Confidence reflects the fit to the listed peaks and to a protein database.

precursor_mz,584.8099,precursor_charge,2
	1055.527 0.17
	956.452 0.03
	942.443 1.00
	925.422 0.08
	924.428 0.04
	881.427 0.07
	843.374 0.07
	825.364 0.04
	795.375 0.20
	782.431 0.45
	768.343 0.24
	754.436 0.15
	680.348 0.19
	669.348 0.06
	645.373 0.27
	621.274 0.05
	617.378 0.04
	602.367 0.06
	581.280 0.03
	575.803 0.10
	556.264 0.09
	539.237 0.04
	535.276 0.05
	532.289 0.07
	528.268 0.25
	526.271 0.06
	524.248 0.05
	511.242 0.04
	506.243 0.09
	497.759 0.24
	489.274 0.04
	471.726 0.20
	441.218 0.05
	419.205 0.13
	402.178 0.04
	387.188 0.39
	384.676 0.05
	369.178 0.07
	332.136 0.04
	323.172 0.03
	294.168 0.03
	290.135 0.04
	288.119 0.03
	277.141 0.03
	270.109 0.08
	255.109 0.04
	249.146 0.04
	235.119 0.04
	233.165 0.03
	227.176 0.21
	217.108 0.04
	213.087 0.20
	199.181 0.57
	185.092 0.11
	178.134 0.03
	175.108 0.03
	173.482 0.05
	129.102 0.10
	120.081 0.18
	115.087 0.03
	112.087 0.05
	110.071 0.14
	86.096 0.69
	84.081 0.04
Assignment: LLFDRHPDGV (99%)
Modified residues: none
Theoretical neutral mass: 1167.6037 Da
Share of listed intensity explained: 81%
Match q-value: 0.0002
Organism: Homo sapiens
Order not fixed by the main ion series: none
Explained peaks:
y(2)+: 175.11
y(3)+: 290.14
y(4)+: 387.19
y(5)+: 524.25
y(6)+: 680.35
y(7)+: 795.38
y(8)+: 942.44
y(8)++: 471.73
y(9)+: 1055.53
y(9)++: 528.27
b(2)+: 227.18
b(4)+: 489.27
b(5)+: 645.37
b(6)+: 782.43
b(8)++: 497.76
b(9)++: 526.27
y(4)-H2O+: 369.18
y(8)-H2O+: 924.43
y(8)-NH3+: 925.42
a(2)+: 199.18
a(5)+: 617.38
a(6)+: 754.44
p-H2O++: 575.80
int PD-CO: 185.09
int PD: 213.09
int HP: 235.12
int PDG: 270.11
int RH: 294.17
int FDR: 419.21
int LFDR: 532.29
int FDRH: 556.26
immonium L/I: 86.10
immonium H: 110.07
immonium R-NH3: 112.09
immonium F: 120.08

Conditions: The sample analysed here came from Homo sapiens. The sample: run type: fraction series; strain: SK-N-MC expressing HLA-A*02:01; material: cells; health: Ewing sarcoma; treatment: interferon gamma; dose: 100 IU/mL; time: 24 h; extract: HLA class I peptides (bb7.2 immunoprecipitation); fraction: 1. No protease digestion was performed before the peptides were measured. Fragmentation by HCD; spectra measured on Orbitrap Fusion.